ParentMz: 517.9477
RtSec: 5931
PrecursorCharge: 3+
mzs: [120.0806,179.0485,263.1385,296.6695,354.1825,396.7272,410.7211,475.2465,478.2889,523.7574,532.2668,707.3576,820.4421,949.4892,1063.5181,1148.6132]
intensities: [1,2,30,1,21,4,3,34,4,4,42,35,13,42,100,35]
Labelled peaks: y2 263.1385 | b4 478.2889 | b5^2 296.6695 | b6 707.3576 | b6^2 354.1825 | b7 820.4421 | b7^2 410.7211 | b8 949.4892 | b8^2 475.2465 | b9 1063.5181 | b9^2 532.2668 | b9-17^2 523.7574 | immonium F 120.0806
First choice: RAHLNDLENIIPF (confidence 0.99)
Modifications: none; Intensity explained: 89%; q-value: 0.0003; Protein: Microsomal glutathione S-transferase 1 (MGST1, P10620); Termini: one end was not made by the enzyme; Residues the ladder does not order: R1-L4, P12-F13

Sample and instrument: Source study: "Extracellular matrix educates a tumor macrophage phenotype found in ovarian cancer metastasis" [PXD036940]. Source organism: Homo sapiens. Enzymatic digestion was performed using trypsin. For these measurements the instrument was Q Exactive.